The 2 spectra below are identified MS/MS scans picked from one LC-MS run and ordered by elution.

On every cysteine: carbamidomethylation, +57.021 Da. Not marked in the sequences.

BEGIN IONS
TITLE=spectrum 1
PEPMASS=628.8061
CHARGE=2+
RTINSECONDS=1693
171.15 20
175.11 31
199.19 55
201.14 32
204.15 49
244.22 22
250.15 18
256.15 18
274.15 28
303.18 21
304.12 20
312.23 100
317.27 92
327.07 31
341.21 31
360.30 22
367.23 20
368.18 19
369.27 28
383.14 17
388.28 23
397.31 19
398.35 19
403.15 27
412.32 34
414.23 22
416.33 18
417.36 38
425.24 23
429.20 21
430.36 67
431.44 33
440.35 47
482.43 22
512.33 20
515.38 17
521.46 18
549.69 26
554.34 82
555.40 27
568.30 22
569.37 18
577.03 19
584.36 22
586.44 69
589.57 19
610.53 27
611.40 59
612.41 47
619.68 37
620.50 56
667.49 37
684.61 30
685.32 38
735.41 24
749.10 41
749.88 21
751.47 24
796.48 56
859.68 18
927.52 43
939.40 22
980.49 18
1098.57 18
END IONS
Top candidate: GTGNMELHLER - confident, 99%
Chemical formula: C51H85N17O18S
Explained intensity: 25%
Backbone bonds with an ion: 8 of 10
Measured neutral mass: 1255.598 Da
Ion assignments: 175.11 -> y1; 312.23 -> b4-18; 417.36 -> y3; 521.46 -> y8^2+; 554.34 -> y4; 555.40 -> y4 M+1; 619.68 -> precursor-18^2+; 667.49 -> y5; 685.32 -> b7-18; 796.48 -> y6; 927.52 -> y7; 1098.57 -> y9

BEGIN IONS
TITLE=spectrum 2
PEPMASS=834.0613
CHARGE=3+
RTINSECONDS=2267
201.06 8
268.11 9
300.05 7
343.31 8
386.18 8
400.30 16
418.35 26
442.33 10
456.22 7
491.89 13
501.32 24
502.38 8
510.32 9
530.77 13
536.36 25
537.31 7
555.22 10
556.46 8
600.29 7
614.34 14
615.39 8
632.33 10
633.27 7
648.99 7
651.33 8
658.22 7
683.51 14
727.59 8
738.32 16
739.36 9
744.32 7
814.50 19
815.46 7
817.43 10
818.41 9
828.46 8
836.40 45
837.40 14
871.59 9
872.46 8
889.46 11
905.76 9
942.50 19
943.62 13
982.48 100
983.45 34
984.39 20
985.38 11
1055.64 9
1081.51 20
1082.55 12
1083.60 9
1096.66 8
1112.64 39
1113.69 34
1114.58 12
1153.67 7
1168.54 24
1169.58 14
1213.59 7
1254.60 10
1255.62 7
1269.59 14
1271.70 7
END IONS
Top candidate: ATITNMGAELGATTSVFPSDEMTR - probable, 90%
Chemical formula: C104H170N28O39S2
Explained intensity: 49%
Backbone bonds with an ion: 11 of 23
Measured neutral mass: 2499.162 Da
Ion assignments: 418.35 -> y7^2+; 491.89 -> y8^2+; 501.32 -> b5; 502.38 -> b5 M+1; 536.36 -> y4; 537.31 -> y4 M+1; 614.34 -> b6-18; 632.33 -> b6; 651.33 -> y5; 738.32 -> y6; 739.36 -> y6 M+1; 817.43 -> y7-18; 828.46 -> precursor-18^3+; 889.46 -> b9; 982.48 -> y8; 983.45 -> y8 M+1; 1081.51 -> y9; 1082.55 -> y9 M+1; 1112.64 -> b12-18 or b22^2+; 1168.54 -> y10; 1169.58 -> y10 M+1; 1213.59 -> b13-18; 1269.59 -> y11

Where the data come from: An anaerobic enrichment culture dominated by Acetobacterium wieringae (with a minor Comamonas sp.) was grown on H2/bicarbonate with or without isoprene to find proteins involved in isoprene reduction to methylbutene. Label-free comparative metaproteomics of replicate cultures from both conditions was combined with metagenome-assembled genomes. Sample details: organism: enrichment culture (Acetobacterium wieringae and Comamonas sp.); material: cells; medium: H2/bicarbonate minimal medium; treatment: isoprene; time: 10 days. Peptides were produced with trypsin as the protease. Precursors were fragmented using HCD; instrument: Orbitrap Fusion Lumos. Fragments were measured at unit resolution, so match them within 0.5 m/z.